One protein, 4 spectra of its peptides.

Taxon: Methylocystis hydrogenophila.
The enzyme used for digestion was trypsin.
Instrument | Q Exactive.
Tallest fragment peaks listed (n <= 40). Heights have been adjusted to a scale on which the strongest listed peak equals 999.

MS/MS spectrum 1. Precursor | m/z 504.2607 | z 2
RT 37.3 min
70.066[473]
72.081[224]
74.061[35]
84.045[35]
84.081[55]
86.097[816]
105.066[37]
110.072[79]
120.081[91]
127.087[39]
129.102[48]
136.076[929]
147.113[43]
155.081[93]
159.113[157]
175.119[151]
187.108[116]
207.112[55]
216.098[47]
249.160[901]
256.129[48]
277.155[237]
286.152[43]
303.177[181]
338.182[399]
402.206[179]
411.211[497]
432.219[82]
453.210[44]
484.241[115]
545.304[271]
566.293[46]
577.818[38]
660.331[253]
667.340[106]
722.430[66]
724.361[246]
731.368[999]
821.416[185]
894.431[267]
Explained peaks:
m/z 731.37: y6
m/z 136.08: imm. Y
m/z 249.16: a2
m/z 86.10: imm. L/I
m/z 545.30: y4
m/z 894.43: y7
m/z 660.33: y5
m/z 277.16: b2
m/z 303.18: y2
m/z 175.12: y1
m/z 432.22: y3
m/z 286.15: y2-17
m/z 84.05: imm. E-18
Plausible peptides:
1. LYADIEQR | almost certain
Further peaks fit a co-eluting peptide: VSPGTLDYR/2 at m/z 504.26, with b2 187.11, y2 338.18, y3 453.21, y4 566.29, y5 667.34, y6 724.36, y7 821.42

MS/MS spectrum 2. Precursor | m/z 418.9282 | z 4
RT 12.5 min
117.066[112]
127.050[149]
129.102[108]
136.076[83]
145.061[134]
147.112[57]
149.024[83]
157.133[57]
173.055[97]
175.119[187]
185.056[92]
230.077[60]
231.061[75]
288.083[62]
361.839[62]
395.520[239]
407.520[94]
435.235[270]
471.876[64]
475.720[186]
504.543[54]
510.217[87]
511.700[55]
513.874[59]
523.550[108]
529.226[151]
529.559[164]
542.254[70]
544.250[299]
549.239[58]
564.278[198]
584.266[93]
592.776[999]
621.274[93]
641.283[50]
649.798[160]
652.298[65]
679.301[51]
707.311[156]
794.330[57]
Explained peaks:
m/z 592.78: y9^2+
m/z 544.25: y8^2+
m/z 435.24: y3
m/z 395.52: y9^3+
m/z 564.28: y4
m/z 175.12: y1
m/z 475.72: y7^2+
m/z 529.56: y13^3+ isotope
m/z 649.80: y10^2+
m/z 707.31: y11^2+
m/z 529.23: y13^3+
m/z 127.05: b2-18
m/z 145.06: b2
m/z 117.07: a2
m/z 173.06: GD internal
m/z 621.27: PHRDD internal
m/z 584.27: y9-17^2+
m/z 510.22: y12^3+
m/z 136.08: imm. Y
m/z 231.06: DD internal
m/z 471.88: y11^3+
m/z 288.08: GDD internal
m/z 230.08: DN internal
m/z 794.33: y6
m/z 679.30: y5
m/z 641.28: y10-17^2+
Plausible peptides:
1. SGDDNPHRDDEPYR | almost certain

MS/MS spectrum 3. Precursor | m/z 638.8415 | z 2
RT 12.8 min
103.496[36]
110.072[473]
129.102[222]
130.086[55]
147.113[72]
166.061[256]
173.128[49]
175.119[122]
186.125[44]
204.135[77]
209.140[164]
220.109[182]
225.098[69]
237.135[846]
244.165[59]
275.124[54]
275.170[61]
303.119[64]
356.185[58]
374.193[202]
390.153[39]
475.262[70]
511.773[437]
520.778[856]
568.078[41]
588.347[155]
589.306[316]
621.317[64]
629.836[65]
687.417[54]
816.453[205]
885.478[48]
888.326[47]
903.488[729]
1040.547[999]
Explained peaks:
m/z 1040.55: y9
m/z 520.78: y9^2+
m/z 237.14: b2
m/z 903.49: y8
m/z 110.07: imm. H
m/z 511.77: y9-18^2+
m/z 589.31: y10^2+
m/z 816.45: y7
m/z 374.19: b3
m/z 209.14: a2
m/z 588.35: y5
m/z 175.12: y1
m/z 475.26: y4
m/z 225.10: HS internal
m/z 629.84: precursor-18^2+
m/z 356.19: b3-18
m/z 687.42: y6
m/z 275.12: HH internal
m/z 885.48: y8-18
Plausible peptides:
1. VHHSEVIATQR | almost certain

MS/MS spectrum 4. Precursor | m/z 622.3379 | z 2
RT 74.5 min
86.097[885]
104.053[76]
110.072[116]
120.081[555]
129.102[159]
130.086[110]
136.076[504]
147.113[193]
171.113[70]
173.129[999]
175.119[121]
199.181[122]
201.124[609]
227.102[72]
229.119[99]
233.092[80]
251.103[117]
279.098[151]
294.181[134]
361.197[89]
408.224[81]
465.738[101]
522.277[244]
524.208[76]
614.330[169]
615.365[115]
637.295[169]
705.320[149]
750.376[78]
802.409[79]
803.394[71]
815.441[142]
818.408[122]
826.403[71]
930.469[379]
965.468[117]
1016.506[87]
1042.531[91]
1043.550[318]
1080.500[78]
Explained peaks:
m/z 173.13: a2
m/z 86.10: imm. L/I
m/z 201.12: b2
m/z 120.08: imm. F
m/z 930.47: y8
m/z 1043.55: y9
m/z 522.28: y9^2+
m/z 147.11: y1
m/z 129.10: y1-18
m/z 815.44: y7
m/z 294.18: y2
m/z 110.07: imm. H
m/z 615.37: y5
m/z 130.09: y1-17
m/z 465.74: y8^2+
m/z 229.12: LD internal
m/z 408.22: y7^2+
Plausible peptides:
1. SLLDAEHAIFK | almost certain
Further peaks fit a co-eluting peptide: YDFINEWEK/2 at m/z 622.28, with b2 279.10, y5 705.32, y6 818.41, y7 965.47, y8 1080.50

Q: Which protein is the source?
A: Phosphoenolpyruvate carboxylase (ppc, A0ABX6EIP3, Methylocystis rosea).

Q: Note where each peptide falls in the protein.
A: SLLDAEHAIFK (174-184), LYADIEQR (247-254), SGDDNPHRDDEPYR (331-344), VHHSEVIATQR (396-406).

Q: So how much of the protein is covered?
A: Coverage: 44 of 936 residues, 5%.